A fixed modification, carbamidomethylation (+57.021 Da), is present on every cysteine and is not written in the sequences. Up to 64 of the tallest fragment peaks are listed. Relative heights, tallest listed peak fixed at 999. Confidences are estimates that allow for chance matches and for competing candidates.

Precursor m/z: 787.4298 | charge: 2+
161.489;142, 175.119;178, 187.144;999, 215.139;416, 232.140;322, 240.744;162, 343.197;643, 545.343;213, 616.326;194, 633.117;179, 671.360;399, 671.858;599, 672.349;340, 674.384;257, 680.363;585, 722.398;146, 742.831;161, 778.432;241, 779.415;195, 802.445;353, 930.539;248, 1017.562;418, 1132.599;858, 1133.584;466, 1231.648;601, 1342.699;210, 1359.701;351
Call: TIQVDSKQETVIGR
Reliability: 0.99
Elemental formula: C66H116N20O24; Calculated mass: 1572.8471 Da; Backbone bonds with an ion: 10 of 13; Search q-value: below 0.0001; Species: Bacillus atrophaeus; Observed mass: 1572.845 Da; Order not shown by the fragments: T1-I2, T10-I12
Ion assignments: y1 at 175.119; a2 at 187.144; b2 at 215.139; y2 at 232.140; b3 at 343.197; y5 at 545.343; y11^2+ at 616.326; y12-H2O^2+ at 671.360; b12^2+ at 671.858; y6 at 674.384; y12^2+ at 680.363; parent-H2O^2+ at 778.432; y7 at 802.445; y8 at 930.539; y9 at 1017.562; y10 at 1132.599; y11 at 1231.648; b12 at 1342.699; y12 at 1359.701

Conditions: Species of origin: Bacillus atrophaeus ATCC 9372. The digestion used trypsin. Source instrument: Q Exactive HF.